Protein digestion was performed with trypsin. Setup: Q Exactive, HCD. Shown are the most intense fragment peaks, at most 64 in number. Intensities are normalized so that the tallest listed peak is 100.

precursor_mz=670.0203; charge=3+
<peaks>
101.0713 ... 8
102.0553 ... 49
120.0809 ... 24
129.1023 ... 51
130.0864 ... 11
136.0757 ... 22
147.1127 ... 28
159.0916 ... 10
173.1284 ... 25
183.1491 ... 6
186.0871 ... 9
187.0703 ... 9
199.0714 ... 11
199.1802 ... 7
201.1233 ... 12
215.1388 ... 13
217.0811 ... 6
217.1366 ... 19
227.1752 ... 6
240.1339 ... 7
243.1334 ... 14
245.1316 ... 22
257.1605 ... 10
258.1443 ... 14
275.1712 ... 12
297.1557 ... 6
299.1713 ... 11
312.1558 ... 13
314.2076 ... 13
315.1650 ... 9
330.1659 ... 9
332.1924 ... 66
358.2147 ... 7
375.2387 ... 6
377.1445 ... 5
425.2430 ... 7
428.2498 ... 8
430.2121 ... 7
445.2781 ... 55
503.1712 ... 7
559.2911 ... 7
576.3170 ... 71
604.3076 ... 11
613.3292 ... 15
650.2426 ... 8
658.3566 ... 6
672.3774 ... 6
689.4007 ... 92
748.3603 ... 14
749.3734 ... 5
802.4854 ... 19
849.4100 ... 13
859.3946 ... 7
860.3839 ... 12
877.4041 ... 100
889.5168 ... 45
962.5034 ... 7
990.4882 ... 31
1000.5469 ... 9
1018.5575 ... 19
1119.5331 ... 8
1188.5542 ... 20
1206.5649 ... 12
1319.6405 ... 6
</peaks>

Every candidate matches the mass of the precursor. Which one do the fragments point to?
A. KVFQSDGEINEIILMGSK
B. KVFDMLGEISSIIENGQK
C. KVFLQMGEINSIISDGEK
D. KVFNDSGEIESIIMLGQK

D - KVFNDSGEIESIIMLGQK.

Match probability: 99%
Matched peaks:
- y1, 147.1127
- y2, 275.1712
- y3, 332.1924
- y4, 445.2781
- y5, 576.3170
- y6, 689.4007
- y7, 802.4854
- y8, 889.5168
- y9, 1018.5575
- b3, 375.2387
- b5, 604.3076
- b7, 748.3603
- b8, 877.4041
- b9, 990.4882
- b10, 1119.5331
- b11, 1206.5649
- b12, 1319.6405
- y1-H2O, 129.1023
- y1-NH3, 130.0864
- y2-H2O, 257.1605
- y2-NH3, 258.1443
- y3-NH3, 315.1650
- y4-NH3, 428.2498
- y5-NH3, 559.2911
- y6-NH3, 672.3774
- y9-H2O, 1000.5469
- b3-NH3, 358.2147
- b8-H2O, 859.3946
- b8-NH3, 860.3839
- b11-H2O, 1188.5542
- a8, 849.4100
- internal SI-CO, 173.1284
- internal GQ, 186.0871
- internal GE, 187.0703
- internal ES-H2O, 199.0714
- internal II-CO, 199.1802
- internal SI, 201.1233
- internal EI-CO, 215.1388
- internal ES, 217.0811
- internal IM-CO, 217.1366
- internal II, 227.1752
- internal EI, 243.1334
- internal IM, 245.1316
- internal LGQ, 299.1713
- internal IES-H2O, 312.1558
- internal SII, 314.2076
- internal IES, 330.1659
- internal FND, 377.1445
- internal MLGQ, 430.2121
- imm(Q), 101.0713
- imm(E), 102.0553
- imm(F), 120.0809